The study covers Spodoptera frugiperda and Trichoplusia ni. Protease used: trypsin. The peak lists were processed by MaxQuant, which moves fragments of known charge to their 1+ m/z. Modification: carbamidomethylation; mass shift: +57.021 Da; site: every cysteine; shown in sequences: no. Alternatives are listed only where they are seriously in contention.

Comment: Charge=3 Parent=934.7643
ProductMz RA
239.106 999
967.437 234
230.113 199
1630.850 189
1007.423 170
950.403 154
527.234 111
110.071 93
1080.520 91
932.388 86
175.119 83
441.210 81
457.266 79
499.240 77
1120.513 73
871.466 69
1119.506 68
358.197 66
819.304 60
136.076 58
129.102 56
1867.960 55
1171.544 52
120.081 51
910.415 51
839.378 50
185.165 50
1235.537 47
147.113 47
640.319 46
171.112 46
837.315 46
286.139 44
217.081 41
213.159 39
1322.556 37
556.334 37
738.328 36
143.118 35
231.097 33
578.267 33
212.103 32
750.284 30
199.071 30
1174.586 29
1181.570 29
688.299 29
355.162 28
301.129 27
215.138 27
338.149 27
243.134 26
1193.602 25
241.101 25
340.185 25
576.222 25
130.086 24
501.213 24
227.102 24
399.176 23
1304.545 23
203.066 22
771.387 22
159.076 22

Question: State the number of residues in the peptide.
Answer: 26 residues long.

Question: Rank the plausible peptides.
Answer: HYM[Oxidation]QSSSIGLDSASELLGANFHPNPN
Probability correct: 99%

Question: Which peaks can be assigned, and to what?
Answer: 967.437 y9 | 230.113 y2 | 1007.423 b9 | 950.403 b8 | 110.071 immonium H | 1080.520 y10 | 932.388 b8-H2O | 441.210 y4 | 1120.513 b10 | 819.304 b7-H2O | 136.076 immonium Y | 1171.544 b11-CH4SO | 120.081 immonium F | 910.415 y8 | 839.378 y7 | 1235.537 b11 | 837.315 b7 | 286.139 internal GLD | 1322.556 b12 | 578.267 y5 | 212.103 y2-H2O | 750.284 b6 | 688.299 b13-H2O^2+ | 301.129 b2 | 1193.602 y11 | 576.222 b4 | 399.176 internal NFH | 1304.545 b12-H2O

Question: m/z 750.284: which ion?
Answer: The ion at m/z 750.284 is b6, corresponding to the first 6 residues (HYMQSS), charge 1+.

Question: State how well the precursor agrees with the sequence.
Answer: The calculated m/z equals 934.7644; accordingly, the error equals -0.2 ppm.

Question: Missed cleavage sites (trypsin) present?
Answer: There are none.

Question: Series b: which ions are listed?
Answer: b2, b4, b6, b7, b8, b9, b10, b11 and b12.